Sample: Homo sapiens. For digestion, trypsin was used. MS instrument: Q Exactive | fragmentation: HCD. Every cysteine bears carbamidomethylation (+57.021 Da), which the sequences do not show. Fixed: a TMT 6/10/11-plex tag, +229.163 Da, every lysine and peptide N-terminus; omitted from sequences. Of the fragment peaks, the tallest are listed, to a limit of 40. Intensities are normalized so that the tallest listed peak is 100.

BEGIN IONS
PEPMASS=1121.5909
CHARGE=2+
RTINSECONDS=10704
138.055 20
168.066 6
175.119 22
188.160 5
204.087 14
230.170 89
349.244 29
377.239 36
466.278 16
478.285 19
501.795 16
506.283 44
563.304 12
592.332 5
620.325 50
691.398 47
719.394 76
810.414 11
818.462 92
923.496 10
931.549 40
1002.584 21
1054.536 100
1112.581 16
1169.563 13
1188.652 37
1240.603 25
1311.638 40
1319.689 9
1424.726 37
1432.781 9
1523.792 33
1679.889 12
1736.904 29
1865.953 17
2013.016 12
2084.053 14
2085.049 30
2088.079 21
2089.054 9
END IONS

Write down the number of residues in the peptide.
The peptide is 20 residues long.

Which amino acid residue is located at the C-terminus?
Arginine [R].

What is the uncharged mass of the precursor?
2241.167 Da; that is (m/z − 1.00728) times 2.

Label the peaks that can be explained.
175.119 → y(1)
230.170 → intact tag
349.244 → a(1)
377.239 → b(1)
478.285 → a(2)
506.283 → b(2)
563.304 → b(3)
592.332 → a(4)
620.325 → b(4)
691.398 → a(5)
719.394 → b(5)
810.414 → y(8)
818.462 → b(6)
923.496 → y(9)
931.549 → b(7)
1002.584 → b(8)
1054.536 → y(10)
1112.581 → prec-H2O²⁺
1169.563 → y(11)
1188.652 → b(10)
1240.603 → y(12)
1311.638 → y(13)
1319.689 → b(11)
1424.726 → y(14)
1432.781 → b(12)
1523.792 → y(15)
1679.889 → y(17)
1736.904 → y(18)
1865.953 → y(19)

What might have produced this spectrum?
FEGGVVIAADMLGSYGSLAR - 99%

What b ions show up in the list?
b1, b2, b3, b4, b5, b6, b7, b8, b10, b11 and b12.